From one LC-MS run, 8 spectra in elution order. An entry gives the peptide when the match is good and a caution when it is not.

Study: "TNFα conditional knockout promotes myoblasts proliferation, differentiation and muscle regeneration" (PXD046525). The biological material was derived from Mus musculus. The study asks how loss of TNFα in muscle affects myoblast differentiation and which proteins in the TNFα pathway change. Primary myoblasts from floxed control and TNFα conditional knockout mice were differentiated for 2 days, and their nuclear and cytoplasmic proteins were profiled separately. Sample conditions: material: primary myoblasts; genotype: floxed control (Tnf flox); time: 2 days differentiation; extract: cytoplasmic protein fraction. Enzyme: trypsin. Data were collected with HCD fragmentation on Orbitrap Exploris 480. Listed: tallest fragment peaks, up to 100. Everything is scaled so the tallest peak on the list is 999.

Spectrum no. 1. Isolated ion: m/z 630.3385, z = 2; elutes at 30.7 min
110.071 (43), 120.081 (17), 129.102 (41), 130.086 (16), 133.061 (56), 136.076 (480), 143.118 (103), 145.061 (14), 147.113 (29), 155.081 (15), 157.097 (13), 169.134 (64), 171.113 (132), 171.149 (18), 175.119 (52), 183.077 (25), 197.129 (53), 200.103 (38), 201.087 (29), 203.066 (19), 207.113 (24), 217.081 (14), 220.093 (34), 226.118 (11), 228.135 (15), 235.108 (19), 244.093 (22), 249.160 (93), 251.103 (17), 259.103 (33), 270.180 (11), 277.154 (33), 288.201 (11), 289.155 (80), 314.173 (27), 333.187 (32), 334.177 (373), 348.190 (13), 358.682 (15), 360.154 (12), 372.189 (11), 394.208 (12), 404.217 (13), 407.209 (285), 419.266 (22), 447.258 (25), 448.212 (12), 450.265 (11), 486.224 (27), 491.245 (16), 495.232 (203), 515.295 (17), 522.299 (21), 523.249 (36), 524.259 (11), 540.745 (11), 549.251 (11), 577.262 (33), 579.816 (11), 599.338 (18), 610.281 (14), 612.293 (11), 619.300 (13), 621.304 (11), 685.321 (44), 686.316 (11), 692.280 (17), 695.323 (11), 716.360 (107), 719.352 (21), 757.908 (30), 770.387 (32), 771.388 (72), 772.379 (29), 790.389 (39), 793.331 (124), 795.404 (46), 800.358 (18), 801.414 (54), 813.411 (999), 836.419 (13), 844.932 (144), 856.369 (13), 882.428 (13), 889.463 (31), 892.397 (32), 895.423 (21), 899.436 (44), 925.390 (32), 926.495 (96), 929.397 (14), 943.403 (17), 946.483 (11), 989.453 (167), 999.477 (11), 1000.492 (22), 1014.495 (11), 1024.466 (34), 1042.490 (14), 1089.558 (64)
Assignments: y1 (147.113) | y5 (491.245) | y6 (619.300) | y7 (716.360) | y7(2+) (358.682) | y8 (813.411) | y8(2+) (407.209) | y9 (926.495) | y10 (1089.558) | b2 (171.113) | b3 (334.177) | b4 (447.258) | y1-H2O (129.102) | y1-NH3 (130.086) | y8-H2O (795.404) | a2 (143.118) | a4 (419.266) | internal-SG (145.061) | internal-AE-H2O (183.077) | internal-QA (200.103) | internal-AE (201.087) | internal-ES (217.081) | internal-PQ (226.118) | internal-YL-CO (249.160) | internal-YL (277.154) | internal-PPQA (394.208) | internal-PPQAE (523.249) | internal-PPQAES (610.281) | imm. Y (136.076)
Matches:
1) AVYLPPQAESGK (99%)
Mods: none; Source protein: S-formylglutathione hydrolase (Esd, Q9R0P3)

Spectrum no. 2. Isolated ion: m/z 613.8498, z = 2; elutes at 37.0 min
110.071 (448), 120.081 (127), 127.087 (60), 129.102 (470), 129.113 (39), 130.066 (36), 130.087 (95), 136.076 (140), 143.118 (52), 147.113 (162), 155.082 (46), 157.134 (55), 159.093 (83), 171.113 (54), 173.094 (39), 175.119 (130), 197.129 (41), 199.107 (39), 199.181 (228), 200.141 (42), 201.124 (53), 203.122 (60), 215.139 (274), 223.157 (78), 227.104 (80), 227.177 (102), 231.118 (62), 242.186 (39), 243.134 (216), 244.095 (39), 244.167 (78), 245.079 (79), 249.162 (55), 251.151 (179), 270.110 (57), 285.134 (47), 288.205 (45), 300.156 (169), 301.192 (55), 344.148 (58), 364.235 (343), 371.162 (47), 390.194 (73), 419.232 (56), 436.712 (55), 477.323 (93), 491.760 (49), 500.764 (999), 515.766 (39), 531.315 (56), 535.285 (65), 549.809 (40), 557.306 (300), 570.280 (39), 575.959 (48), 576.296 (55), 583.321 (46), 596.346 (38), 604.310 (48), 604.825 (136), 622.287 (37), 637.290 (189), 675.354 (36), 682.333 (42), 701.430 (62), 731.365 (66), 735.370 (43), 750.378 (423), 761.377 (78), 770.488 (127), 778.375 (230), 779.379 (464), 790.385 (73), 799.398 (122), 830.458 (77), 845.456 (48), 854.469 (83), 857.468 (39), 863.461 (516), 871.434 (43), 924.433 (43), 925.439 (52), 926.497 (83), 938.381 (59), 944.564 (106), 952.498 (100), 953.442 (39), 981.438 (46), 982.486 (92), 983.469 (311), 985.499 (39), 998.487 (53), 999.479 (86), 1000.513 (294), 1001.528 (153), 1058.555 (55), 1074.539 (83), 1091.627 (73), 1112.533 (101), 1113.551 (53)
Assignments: y1 (147.113) | y2 (244.167) | y3 (301.192) | y6 (637.290) | y7 (750.378) | y8 (863.461) | y9 (1000.513) | y9(2+) (500.764) | y10(2+) (557.306) | b2 (227.177) | b3 (364.235) | b4 (477.323) | b8 (926.497) | y1-H2O (129.102) | y1-NH3 (130.087) | y8-H2O (845.456) | y9-H2O(2+) (491.760) | a2 (199.181) | imm. H (110.071)
Matches:
1) ILHLLGQEGPK, carrying a sodium ion in place of a proton (+21.982 Da) at an undetermined site (90%)
Source protein: Coatomer subunit gamma-1 (Copg1, Q9QZE5)

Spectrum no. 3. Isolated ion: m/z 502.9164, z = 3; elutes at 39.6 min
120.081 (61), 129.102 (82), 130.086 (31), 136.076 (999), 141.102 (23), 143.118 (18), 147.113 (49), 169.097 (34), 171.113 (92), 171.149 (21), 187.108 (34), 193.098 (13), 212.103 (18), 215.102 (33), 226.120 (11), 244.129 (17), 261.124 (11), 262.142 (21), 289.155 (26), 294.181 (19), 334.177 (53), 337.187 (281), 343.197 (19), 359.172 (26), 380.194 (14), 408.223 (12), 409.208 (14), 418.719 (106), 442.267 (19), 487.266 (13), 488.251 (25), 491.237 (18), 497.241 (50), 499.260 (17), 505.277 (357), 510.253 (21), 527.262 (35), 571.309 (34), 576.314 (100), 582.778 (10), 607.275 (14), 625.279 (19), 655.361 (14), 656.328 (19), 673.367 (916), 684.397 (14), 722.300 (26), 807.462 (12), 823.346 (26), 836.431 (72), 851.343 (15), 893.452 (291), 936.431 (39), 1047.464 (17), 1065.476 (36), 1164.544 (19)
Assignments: y1 (147.113) | y2 (262.142) | y3 (409.208) | y4 (510.253) | y5 (625.279) | y6 (722.300) | y7 (823.346) | y8 (936.431) | y9 (1065.476) | y10 (1164.544) | y10(2+) (582.778) | b2 (244.129) | b3 (343.197) | b4 (442.267) | b5 (571.309) | b6 (684.397) | y1-H2O (129.102) | y1-NH3 (130.086) | y5-H2O (607.275) | y9-H2O (1047.464) | b2-H2O (226.120) | precursor-NH3(3+) (497.241) | imm. F (120.081)
Matches:
1) KDVVELTD(-18.01)DTFDK (20%)
2) KDVVELT(-18.01)DDTFDK (15%)
3) another sequence or form (65%)

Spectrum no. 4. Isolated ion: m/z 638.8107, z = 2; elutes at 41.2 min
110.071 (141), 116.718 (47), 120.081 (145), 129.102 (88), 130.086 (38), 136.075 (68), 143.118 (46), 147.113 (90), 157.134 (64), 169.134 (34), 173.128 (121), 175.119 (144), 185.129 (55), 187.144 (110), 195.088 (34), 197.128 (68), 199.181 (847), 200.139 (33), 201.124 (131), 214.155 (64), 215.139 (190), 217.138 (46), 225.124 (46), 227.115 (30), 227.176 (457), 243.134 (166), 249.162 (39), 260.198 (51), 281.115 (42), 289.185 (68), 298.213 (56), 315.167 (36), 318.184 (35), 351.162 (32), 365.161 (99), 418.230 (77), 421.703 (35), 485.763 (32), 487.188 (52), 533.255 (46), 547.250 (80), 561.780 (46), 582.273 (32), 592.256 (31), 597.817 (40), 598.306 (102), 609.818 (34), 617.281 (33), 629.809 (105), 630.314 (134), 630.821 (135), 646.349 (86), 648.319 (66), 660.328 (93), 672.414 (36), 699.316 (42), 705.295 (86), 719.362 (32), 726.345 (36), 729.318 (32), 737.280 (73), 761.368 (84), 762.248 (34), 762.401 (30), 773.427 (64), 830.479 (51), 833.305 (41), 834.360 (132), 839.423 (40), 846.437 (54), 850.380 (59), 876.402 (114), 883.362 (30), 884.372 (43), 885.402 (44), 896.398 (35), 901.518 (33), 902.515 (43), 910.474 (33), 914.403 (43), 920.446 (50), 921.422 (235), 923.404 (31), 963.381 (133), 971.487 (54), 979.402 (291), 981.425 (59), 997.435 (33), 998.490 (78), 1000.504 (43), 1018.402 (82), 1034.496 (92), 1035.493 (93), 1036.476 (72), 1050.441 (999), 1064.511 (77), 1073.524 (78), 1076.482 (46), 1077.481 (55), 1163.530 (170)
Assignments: y1 (147.113) | y3 (289.185) | y4 (418.230) | y5 (533.255) | y6 (646.349) | y7 (761.368) | y8 (876.402) | y9 (979.402) | y10 (1050.441) | y11 (1163.530) | y11(2+) (582.273) | b2 (227.176) | b3 (298.213) | y1-H2O (129.102) | y1-NH3 (130.086) | y2-H2O (200.139) | y2-NH3 (201.124) | b7-H2O (726.345) | a2 (199.181) | precursor-H2O(2+) (629.809) | internal-LA-CO (157.134) | internal-LA (185.129) | precursor-H2O(2+) isotope (630.314) | precursor-H2O(2+) 2nd isotope (630.821)
Matches:
1) ILACDDLDEAAK (99%)
Mods: none; Source protein: Succinate--CoA ligase [ADP-forming] subunit beta, mitochondrial (Sucla2, Q9Z2I9)

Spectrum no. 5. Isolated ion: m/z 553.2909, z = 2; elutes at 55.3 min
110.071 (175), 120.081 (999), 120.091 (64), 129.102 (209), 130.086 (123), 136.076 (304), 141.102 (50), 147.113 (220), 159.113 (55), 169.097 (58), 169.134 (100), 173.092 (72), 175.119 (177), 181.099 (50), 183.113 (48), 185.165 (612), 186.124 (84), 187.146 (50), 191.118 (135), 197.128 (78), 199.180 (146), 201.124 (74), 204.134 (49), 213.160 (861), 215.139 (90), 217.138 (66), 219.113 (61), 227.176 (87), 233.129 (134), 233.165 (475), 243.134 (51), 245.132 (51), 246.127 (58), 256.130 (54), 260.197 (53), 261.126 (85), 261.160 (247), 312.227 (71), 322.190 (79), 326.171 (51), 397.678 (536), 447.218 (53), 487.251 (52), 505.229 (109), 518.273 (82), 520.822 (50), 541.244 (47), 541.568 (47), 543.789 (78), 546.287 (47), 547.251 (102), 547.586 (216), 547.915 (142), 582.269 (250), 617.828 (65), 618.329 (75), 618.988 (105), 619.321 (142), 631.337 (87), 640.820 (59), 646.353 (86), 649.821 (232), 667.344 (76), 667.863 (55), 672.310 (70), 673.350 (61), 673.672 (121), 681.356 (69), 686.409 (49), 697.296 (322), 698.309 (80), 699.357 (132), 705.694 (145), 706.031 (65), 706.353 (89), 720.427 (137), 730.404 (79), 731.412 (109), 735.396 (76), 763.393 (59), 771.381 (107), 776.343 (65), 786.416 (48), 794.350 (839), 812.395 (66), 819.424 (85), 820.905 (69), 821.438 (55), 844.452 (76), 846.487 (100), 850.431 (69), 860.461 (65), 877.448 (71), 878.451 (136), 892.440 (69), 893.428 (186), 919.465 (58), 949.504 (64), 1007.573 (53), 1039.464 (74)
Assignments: y1 (175.119) | y2 (322.190) | y4 (582.269) | y5 (697.296) | y6 (794.350) | y6(2+) (397.678) | y7 (893.428) | y7(2+) (447.218) | b2 (213.160) | b3 (312.227) | y6-H2O (776.343) | a2 (185.165) | imm. F (120.081)
Matches:
1) VIVPN(+0.98)MEFR (99%)
Mods: deamidation on N5; Source protein: Exportin-2 (Cse1l, Q9ERK4)

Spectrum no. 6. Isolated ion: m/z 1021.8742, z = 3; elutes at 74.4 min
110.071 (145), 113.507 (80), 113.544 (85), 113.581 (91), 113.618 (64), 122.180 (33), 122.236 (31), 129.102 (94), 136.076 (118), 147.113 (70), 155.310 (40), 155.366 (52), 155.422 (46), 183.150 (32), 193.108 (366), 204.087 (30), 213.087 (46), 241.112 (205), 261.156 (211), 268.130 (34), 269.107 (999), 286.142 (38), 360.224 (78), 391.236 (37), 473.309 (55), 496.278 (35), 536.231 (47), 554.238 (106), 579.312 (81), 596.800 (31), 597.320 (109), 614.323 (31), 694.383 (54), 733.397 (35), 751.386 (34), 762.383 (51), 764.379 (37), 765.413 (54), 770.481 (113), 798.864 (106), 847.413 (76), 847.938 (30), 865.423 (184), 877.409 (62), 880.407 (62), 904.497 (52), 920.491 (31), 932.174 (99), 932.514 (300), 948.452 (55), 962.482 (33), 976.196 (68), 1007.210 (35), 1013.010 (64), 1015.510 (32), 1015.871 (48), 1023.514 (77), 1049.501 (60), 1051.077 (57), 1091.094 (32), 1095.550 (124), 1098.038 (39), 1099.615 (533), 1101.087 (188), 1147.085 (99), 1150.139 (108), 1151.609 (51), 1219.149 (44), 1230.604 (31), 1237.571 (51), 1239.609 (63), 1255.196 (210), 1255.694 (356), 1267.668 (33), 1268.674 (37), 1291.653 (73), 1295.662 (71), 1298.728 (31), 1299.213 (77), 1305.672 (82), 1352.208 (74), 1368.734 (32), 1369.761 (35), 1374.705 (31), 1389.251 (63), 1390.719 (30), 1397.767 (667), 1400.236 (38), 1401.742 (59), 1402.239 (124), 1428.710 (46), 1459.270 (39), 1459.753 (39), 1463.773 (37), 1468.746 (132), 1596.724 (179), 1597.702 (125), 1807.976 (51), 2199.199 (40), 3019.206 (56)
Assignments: y1 (147.113) | y2 (261.156) | y3 (360.224) | y4 (473.309) | y7 (770.481) | y17 (1807.976) | y17(2+) (904.497) | y20(2+) (1051.077) | y21(2+) (1099.615) | y22(2+) (1150.139) | y24(2+) (1255.196) | y25(2+) (1298.728) | y27(2+) (1397.767) | y27(3+) (932.174) | b2 (269.107) | b5 (554.238) | b7 (764.379) | b8 (865.423) | b9 (962.482) | b16(2+) (847.938) | b22(2+) (1147.085) | b25(2+) (1295.662) | b26(2+) (1352.208) | b27(2+) (1401.742) | y1-H2O (129.102) | y11-NH3(2+) (579.312) | y21-NH3(2+) (1091.094) | y27-NH3(2+) (1389.251) | b5-H2O (536.231) | b8-H2O (847.413) | b20-NH3(2+) (1023.514) | b24-NH3(2+) (1230.604) | a2 (241.112) | precursor-NH3(3+) (1015.871) | internal-PTS-H2O (268.130) | internal-PTS (286.142) | internal-PPPV (391.236) | internal-PTSPI (496.278) | imm. H (110.071) | y27(3+) isotope (932.514) | y24(2+) isotope (1255.694) | b27(2+) isotope (1402.239)
Matches:
1) HMPTSPITPPPVPGERPPSSMVPSILVNK picked at isotope +1 (90%)
Mods: none; Source protein: Glutathione hydrolase 5 proenzyme (Ggt5, Q9Z2A9)

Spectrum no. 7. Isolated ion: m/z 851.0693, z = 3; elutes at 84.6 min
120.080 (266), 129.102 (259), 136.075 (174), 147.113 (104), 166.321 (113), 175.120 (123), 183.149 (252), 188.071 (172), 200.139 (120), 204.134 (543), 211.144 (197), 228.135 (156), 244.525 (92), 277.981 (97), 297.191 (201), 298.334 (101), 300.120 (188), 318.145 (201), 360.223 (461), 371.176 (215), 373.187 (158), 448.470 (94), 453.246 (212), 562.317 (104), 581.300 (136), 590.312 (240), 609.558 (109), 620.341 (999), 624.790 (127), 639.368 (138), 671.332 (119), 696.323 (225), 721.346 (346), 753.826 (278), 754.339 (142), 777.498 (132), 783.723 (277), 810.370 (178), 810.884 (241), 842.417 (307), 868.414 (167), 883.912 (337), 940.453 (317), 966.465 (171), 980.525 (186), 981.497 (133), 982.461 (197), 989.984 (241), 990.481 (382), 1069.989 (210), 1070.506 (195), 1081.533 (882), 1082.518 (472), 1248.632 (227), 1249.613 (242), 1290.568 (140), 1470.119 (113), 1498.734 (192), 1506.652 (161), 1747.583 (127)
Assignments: y1 (175.120) | y10 (1290.568) | y11(2+) (696.323) | y12 (1506.652) | y12(2+) (753.826) | y13(2+) (810.370) | y14(2+) (883.912) | y15(2+) (940.453) | y16(2+) (989.984) | y17(2+) (1069.989) | b3 (300.120) | internal-PLC(+57.02) (371.176) | internal-LC(+57.02)V (373.187) | imm. F (120.080) | imm. Y (136.075) | y16(2+) isotope (990.481)
Matches:
1) SDPLC(+57.02)VLFLN(+0.98)TSGHQWYEVER (90%)
Mods: carbamidomethylation on C5 and deamidation on N10; Source protein: Copine-3 (Cpne3, Q8BT60)

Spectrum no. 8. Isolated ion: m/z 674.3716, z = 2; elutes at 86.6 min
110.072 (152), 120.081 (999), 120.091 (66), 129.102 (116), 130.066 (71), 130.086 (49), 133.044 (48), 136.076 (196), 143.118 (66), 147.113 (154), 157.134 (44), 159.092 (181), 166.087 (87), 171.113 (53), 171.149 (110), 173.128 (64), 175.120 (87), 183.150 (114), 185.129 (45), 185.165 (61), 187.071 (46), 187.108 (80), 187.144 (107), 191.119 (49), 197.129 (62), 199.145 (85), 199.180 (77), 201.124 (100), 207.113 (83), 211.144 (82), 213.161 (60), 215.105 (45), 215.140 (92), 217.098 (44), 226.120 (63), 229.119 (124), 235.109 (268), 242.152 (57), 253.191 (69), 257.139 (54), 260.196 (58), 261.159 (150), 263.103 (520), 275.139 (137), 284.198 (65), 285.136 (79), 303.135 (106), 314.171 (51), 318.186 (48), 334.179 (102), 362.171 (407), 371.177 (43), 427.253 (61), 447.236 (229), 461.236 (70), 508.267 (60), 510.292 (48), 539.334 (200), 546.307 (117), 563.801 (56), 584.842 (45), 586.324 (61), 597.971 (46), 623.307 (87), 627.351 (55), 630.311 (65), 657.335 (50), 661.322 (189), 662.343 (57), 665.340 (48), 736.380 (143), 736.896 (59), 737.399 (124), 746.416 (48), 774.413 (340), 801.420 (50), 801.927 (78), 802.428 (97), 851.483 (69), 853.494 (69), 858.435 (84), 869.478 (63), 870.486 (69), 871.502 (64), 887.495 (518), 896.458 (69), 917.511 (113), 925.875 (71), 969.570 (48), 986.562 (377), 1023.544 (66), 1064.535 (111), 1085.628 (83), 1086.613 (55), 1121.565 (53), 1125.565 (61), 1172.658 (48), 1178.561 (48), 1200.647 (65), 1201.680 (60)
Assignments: y1 (147.113) | y2 (261.159) | y3 (447.236) | y4 (546.307) | y5 (661.322) | y6 (774.413) | y7 (887.495) | y8 (986.562) | y9 (1085.628) | y10 (1200.647) | b2 (263.103) | b3 (362.171) | b4 (461.236) | b7 (802.428) | y1-H2O (129.102) | y1-NH3 (130.086) | y7-H2O (869.478) | y7-NH3 (870.486) | a2 (235.109) | a3 (334.179) | internal-VV-CO (171.149) | internal-VL-CO (185.165) | internal-VV (199.145) | internal-LD-CO (201.124) | internal-VL (213.161) | internal-LD (229.119) | internal-DVV (314.171) | internal-DVVL (427.253) | imm. F (120.081) | imm. W (159.092)
Matches:
1) FDVVLLDVWNK (99%)
Mods: none; Source protein: Peptidyl-prolyl cis-trans isomerase FKBP10 (Fkbp10, Q61576)